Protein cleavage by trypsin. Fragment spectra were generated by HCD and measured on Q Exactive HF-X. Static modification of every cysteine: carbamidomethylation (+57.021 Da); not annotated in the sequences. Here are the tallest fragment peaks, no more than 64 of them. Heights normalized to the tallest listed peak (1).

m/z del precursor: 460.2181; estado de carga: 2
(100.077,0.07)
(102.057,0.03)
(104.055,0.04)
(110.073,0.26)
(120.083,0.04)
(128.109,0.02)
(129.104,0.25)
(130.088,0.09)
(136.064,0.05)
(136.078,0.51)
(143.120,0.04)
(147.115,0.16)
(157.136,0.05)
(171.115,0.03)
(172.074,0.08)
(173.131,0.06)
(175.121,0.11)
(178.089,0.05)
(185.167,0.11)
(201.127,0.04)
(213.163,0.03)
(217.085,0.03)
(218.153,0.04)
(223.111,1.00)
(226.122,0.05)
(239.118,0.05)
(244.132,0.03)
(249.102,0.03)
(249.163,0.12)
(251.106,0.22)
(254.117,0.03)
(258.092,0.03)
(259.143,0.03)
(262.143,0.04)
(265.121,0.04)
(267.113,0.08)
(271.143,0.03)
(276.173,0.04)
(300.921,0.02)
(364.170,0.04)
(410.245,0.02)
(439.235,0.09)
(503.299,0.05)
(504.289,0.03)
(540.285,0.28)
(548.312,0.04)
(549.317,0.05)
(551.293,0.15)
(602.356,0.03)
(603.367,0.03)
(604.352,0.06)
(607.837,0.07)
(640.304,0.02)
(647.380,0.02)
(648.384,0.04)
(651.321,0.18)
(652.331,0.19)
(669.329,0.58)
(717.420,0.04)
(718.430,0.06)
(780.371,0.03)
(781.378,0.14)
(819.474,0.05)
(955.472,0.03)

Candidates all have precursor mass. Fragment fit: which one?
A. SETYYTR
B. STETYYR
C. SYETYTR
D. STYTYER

Select C (SYETYTR).

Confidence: 90%
Peak assignments: {"y1": 175.12, "y2": 276.17, "y3": 439.24, "y4": 540.29, "y5": 669.33, "b2": 251.11, "y2-NH3": 259.14, "y5-H2O": 651.32, "a2": 223.11, "TY internal": 265.12, "Imm-E": 102.06, "Imm-Y": 136.08}